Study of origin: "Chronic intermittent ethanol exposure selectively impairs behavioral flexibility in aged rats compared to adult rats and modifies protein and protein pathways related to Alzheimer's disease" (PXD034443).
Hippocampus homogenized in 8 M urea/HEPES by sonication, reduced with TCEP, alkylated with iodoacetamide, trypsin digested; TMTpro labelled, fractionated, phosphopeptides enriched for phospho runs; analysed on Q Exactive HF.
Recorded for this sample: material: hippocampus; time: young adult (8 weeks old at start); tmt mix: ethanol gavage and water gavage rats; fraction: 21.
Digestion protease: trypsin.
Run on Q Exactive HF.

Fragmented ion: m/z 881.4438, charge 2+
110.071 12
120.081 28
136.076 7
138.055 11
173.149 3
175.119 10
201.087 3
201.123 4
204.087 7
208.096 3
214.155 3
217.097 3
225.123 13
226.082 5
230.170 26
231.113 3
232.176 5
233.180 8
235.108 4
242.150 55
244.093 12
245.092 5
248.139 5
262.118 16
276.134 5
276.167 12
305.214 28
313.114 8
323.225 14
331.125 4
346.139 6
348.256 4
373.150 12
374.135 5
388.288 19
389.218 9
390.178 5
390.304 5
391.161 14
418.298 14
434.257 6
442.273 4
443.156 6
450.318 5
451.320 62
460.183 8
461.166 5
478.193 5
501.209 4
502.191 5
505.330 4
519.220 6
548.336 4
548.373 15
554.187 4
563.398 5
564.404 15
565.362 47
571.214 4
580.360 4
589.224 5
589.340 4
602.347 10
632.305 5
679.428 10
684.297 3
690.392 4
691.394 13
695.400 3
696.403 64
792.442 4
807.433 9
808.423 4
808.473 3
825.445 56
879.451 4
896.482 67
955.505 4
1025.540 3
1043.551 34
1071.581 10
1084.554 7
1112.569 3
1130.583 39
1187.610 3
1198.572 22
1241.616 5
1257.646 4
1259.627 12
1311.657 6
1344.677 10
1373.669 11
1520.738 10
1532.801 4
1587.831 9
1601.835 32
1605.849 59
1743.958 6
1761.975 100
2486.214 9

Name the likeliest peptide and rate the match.
IQFNESFAEMNK[+304.2071] (prob. 0.99)

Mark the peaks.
[(896.482, "y5+"), (696.403, "y3+"), (451.320, "y1+"), (825.445, "y4+"), (242.150, "b2+"), (565.362, "y2+"), (1130.583, "y7+"), (1043.551, "y6+"), (305.214, "tag ion"), (120.081, "imm. F"), (262.118, "int. FN"), (391.161, "int. FNE"), (225.123, "b2-NH3+"), (1259.627, "y8+"), (373.150, "int. FNE-H2O"), (244.093, "int. NE"), (1373.669, "y9+"), (1520.738, "y10+"), (389.218, "b3+"), (807.433, "y4-H2O+"), (313.114, "int. NES-H2O"), (519.220, "int. QFNE"), (276.134, "int. QF"), (632.305, "b5+"), (478.193, "int. FNES"), (1241.616, "y8-H2O+"), (248.139, "int. QF-CO"), (226.082, "int. NE-H2O"), (390.178, "int. QFN"), (879.451, "y5-NH3+"), (331.125, "int. NES"), (548.336, "y2-NH3+"), (235.108, "int. SF"), (808.423, "y4-NH3+"), (1112.569, "y7-H2O+"), (217.097, "int. SF-H2O"), (201.087, "int. AE"), (214.155, "a2+"), (1025.540, "y6-H2O+")]

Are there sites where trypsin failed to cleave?
Zero missed sites.

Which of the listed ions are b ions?
b2, b3 and b5.

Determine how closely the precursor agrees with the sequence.
The calculated m/z comes out at 881.4437, for an error of +0.1 ppm.